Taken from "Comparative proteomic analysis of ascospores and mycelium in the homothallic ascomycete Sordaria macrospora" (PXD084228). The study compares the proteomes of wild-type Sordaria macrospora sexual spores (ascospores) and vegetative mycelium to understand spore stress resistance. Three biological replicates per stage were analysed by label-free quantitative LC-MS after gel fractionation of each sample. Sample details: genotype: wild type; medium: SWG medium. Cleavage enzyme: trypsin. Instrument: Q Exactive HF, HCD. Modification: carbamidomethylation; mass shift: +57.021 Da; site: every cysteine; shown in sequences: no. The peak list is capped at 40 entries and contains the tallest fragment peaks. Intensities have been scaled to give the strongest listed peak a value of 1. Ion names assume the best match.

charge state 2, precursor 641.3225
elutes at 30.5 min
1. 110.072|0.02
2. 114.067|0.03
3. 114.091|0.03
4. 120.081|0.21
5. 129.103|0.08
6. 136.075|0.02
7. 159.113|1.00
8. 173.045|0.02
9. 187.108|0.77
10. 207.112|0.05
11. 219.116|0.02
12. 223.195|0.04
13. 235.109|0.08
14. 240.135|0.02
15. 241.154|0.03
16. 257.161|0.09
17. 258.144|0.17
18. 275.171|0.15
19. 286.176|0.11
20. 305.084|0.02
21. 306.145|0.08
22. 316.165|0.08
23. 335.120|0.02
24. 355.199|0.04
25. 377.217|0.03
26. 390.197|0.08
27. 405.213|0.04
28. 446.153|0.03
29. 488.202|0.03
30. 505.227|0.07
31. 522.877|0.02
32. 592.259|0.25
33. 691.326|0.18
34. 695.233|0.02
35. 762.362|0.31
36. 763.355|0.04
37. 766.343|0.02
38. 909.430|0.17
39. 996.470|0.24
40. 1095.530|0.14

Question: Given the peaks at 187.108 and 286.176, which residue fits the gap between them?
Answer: Observed difference: 99.068. Matching residue: valine (V). Residue mass: 99.068.

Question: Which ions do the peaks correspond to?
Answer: 120.081 imm F | 129.103 y1-H2O | 159.113 a2 | 187.108 b2 | 207.112 int(SF-CO) | 235.109 int(SF) | 257.161 y2-H2O | 258.144 y2-NH3 | 275.171 y2 | 286.176 b3 | 306.145 int(SFA) | 355.199 b4-H2O | 390.197 y3 | 405.213 int(VSFA) | 446.153 int(SDDQ) | 488.202 y4-NH3 | 505.227 y4 | 592.259 y5 | 691.326 y6 | 762.362 y7 | 909.430 y8 | 996.470 y9 | 1095.530 y10

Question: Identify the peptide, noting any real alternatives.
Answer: SVVSFAVSDDQK - confident, 99%

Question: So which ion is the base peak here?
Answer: m/z 159.113 is labelled a2, which refers to the first 2 residues (SV), charge 1+, minus CO.

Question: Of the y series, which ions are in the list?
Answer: y2, y3, y4, y5, y6, y7, y8, y9 and y10.

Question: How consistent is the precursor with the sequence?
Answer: The calculated m/z equals 641.3197; accordingly, the error equals +4.4 ppm.